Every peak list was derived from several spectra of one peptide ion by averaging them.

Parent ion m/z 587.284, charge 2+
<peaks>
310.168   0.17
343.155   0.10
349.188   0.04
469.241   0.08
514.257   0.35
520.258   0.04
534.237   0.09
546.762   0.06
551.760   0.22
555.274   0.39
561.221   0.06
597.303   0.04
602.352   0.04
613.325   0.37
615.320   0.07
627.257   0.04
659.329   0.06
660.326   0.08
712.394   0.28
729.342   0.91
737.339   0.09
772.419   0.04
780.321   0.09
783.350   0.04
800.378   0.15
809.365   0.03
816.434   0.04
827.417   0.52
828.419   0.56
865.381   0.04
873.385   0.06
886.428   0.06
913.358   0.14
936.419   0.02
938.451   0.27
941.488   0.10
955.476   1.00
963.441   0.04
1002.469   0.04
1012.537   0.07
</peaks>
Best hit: AM(+15.99)QDVVGFYK - 99%
Chemical formula: C53H80N12O16S | Calculated monoisotopic mass: 1172.5536 Da
Assigned peaks: [(310.168, "y2"), (343.155, "internal QDV"), (469.241, "y8-18^2+"), (514.257, "y4"), (551.760, "y9^2+"), (555.274, "precursor-64^2+"), (561.221, "b5"), (613.325, "y5"), (712.394, "y6"), (800.378, "b8-64"), (827.417, "y7"), (938.451, "y8-17"), (955.476, "y8"), (963.441, "b9-64")]

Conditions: The sample under study is from Zea mays. MS2 fragmentation method: CID.